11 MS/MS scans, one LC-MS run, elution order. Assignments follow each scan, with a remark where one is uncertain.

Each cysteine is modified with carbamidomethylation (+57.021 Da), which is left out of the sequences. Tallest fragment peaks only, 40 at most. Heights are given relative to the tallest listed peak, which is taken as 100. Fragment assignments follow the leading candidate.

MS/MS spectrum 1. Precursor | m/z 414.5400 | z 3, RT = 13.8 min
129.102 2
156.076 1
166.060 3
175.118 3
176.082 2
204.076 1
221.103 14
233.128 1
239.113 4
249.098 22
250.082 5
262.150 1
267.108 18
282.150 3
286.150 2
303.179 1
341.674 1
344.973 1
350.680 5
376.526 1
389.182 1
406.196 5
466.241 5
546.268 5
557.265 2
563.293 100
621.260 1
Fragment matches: 175.12 y1 +R; 262.15 y2 +S; 621.26 y5 +PM(+15.99)D; 376.53 y9^3; 557.27 y5-CH4SO
Peptide matches:
  GGHQLKPM(+15.99)DSR (confidence 0.90)

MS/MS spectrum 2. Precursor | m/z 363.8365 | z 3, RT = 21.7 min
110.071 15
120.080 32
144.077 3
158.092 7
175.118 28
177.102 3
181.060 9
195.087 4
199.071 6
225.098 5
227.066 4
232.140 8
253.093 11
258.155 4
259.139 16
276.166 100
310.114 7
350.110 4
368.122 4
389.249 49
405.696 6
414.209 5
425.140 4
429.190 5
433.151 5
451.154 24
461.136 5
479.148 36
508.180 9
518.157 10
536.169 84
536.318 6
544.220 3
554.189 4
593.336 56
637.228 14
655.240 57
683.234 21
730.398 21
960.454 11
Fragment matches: 175.12 y1 +R; 276.17 y2 +T; 389.25 y3 +I; 536.32 y4 +F; 593.34 y5 +G; 730.40 y6 +H; 960.45 y8 +DD; 158.09 y1-NH3; 258.16 y2-H2O; 259.14 y2-NH3; 414.21 y7-H2O^2; 227.07 b2-H2O; 479.15 b4-H2O; 536.17 b5-H2O; 683.23 b6-H2O; 195.09 int HG; 225.10 int DH-CO; 253.09 int DH; 310.11 int DHG; 368.12 int DDH; 425.14 int DDHG; 110.07 immonium H; 120.08 immonium F
Peptide matches:
  EDDHGFITR (confidence 0.99)

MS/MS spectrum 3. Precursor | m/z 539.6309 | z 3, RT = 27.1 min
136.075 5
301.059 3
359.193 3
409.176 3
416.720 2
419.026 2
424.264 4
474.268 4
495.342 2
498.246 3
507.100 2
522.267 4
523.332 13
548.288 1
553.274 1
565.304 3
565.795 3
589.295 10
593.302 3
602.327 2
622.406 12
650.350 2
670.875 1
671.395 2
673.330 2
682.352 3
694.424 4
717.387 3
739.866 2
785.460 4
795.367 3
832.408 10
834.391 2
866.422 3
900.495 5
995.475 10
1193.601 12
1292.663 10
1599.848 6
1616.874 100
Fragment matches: 474.27 y4; 589.30 y5 +D; 717.39 y6 +K; 359.19 y6^2; 832.41 y7 +D; 416.72 y7^2; 995.48 y8 +Y; 498.25 y8^2; 1193.60 y10 +VV; 424.26 b4; 523.33 b5 +V; 622.41 b6 +V; 785.46 b7 +Y; 900.50 b8 +D; 495.34 a5; 1616.87 parent; 136.08 immonium Y
Peptide matches:
  RGPLVVYDKDEGLR (confidence 0.99)

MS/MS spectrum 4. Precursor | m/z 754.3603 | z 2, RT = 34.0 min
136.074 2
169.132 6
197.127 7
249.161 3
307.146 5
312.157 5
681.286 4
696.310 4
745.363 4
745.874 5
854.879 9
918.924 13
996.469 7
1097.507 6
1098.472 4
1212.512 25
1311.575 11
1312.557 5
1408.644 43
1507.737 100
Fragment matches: 307.15 y2 +CK; 1097.51 y9; 1212.51 y10 +D; 1311.58 y11 +V; 1408.64 y12 +P; 197.13 b2 +VP; 696.31 b7-H2O; 169.13 a2; 745.36 parent-H2O^2; 312.16 int PVD
Peptide matches:
  VPVDTDSICTICK (confidence 0.90)

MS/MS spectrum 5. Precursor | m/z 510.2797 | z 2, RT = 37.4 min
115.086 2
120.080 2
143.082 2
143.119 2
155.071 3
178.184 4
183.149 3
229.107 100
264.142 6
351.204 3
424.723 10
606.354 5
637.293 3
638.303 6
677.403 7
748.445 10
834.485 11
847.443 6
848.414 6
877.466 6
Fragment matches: 351.20 y3 +GFK; 606.35 y6 +AAL; 677.40 y7 +A; 748.45 y8 +A; 877.47 y9 +E; 143.08 b2 +AA; 115.09 a2; 120.08 immonium F
Peptide matches:
  AAEAAAALGFK (confidence 0.99)

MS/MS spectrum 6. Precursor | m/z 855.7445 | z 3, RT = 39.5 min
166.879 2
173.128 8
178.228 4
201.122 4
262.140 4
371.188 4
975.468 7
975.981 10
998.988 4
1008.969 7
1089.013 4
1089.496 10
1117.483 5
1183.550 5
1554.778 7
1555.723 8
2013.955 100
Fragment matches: 262.14 y2 +DK; 1117.48 y9; 2013.96 y17; 1089.01 y18^2 +Y; 201.12 b2 +SL; 371.19 b4-H2O; 173.13 a2
Peptide matches:
  SLTSYPSM(+15.99)KPQLVNNYSYVDDK (confidence 0.60)

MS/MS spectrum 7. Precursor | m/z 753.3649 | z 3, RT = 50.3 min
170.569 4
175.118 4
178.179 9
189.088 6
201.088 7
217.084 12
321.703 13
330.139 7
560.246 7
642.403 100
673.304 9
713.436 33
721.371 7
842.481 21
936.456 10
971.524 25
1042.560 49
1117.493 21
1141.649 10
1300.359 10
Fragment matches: 175.12 y1 +R; 642.40 y6; 321.70 y6^2; 713.44 y7 +A; 842.48 y8 +E; 971.52 y9 +E; 1042.56 y10 +A; 217.08 b2 +SE; 673.30 b6; 189.09 a2; 201.09 int AE
Peptide matches:
  SELDDLDSNQVAEEAPSAIVR (confidence 0.90)

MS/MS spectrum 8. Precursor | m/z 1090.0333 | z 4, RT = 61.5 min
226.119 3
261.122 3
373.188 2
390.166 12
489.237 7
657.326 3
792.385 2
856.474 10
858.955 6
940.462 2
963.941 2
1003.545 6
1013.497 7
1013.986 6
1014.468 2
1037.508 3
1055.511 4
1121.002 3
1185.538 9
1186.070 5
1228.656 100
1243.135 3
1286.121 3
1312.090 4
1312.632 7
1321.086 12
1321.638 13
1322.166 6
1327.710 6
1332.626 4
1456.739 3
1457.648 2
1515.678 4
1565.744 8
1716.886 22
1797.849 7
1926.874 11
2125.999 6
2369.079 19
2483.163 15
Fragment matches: 856.47 y7; 1003.55 y8 +F; 1228.66 y10 +PQ; 1327.71 y11 +V; 1716.89 y14 +PYE; 858.96 y14^2; 657.33 b7; 940.46 b10 +SPV; 1055.51 b11 +D; 1312.63 b13 +EK; 792.39 b16^2 +AEA; 1797.85 b18 +DV; 1926.87 b19 +E; 963.94 b19^2; 1013.50 b20^2 +V; 1185.54 b23^2 +TNE; 2483.16 b24 +I; 1515.68 b29^2; 226.12 b3-NH3; 1037.51 b11-H2O; 1565.74 b16-H2O; 261.12 int PY; 373.19 int PQF; 390.17 int PYE
Peptide matches:
  KGGDLADSPVDEKAEADVEVTNEISAPYEVPQFPIEQIEK (confidence 0.90)

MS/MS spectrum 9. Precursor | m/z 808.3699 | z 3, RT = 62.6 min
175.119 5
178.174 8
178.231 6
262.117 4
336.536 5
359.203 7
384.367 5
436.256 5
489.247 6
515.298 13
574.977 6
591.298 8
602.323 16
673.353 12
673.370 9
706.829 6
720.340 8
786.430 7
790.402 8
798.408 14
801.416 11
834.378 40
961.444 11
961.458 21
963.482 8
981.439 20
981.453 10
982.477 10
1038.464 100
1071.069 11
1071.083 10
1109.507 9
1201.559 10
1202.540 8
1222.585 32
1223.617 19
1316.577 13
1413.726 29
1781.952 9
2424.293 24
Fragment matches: 175.12 y1 +R; 591.30 y4 +ETW; 720.34 y5 +E; 834.38 y6 +N; 981.44 y7 +F; 1038.46 y8 +G; 798.41 b8; 961.46 b9 +Y; 1222.59 b11 +FN
Peptide matches:
  KPGADITDYFNYGFNEETWR (confidence 0.90)

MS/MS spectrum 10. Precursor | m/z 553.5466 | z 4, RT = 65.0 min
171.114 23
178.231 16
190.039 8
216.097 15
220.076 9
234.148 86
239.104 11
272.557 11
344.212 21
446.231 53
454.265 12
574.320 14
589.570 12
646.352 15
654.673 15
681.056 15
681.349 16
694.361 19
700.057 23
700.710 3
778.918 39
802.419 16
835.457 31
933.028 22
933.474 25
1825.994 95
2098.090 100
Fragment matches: 234.15 y2 +SK; 446.23 y4 +PD; 574.32 y5 +K; 344.21 y6^2 +L; 802.42 y7 +D; 778.92 y13^2; 835.46 y14^2 +I; 1825.99 y16 +GV; 2098.09 y19 +GSQ; 171.11 b2 +IG
Peptide matches:
  IGSQGVIHFLEDLDLKPDSK (confidence 0.90)

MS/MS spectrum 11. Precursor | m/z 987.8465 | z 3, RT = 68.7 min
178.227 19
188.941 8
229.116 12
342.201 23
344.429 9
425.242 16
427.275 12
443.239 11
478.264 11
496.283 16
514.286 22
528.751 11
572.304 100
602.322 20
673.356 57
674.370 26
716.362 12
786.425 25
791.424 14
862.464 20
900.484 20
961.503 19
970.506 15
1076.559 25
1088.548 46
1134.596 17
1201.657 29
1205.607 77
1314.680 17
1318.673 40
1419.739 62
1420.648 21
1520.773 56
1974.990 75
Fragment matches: 572.30 y5; 673.36 y6 +T; 786.43 y7 +L; 900.48 y8 +N; 1088.55 y10 +TS; 1201.66 y11 +L; 229.12 b2 +EV; 342.20 b3 +I; 514.29 b5 +TA; 1974.99 b18; 425.24 b4-H2O; 496.28 b5-H2O
Peptide matches:
  EVITALSAQDQAWYALLTSNLTPEQAK (confidence 0.90)

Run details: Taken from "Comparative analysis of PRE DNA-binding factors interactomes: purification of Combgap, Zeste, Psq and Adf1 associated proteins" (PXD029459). The sample was obtained from Drosophila melanogaster. Recorded for this sample: strain: S2 cells; material: nuclear extract; extract: immunoprecipitation eluate. Proteins were subjected to digestion with trypsin. MS/MS acquired on Orbitrap Fusion Lumos.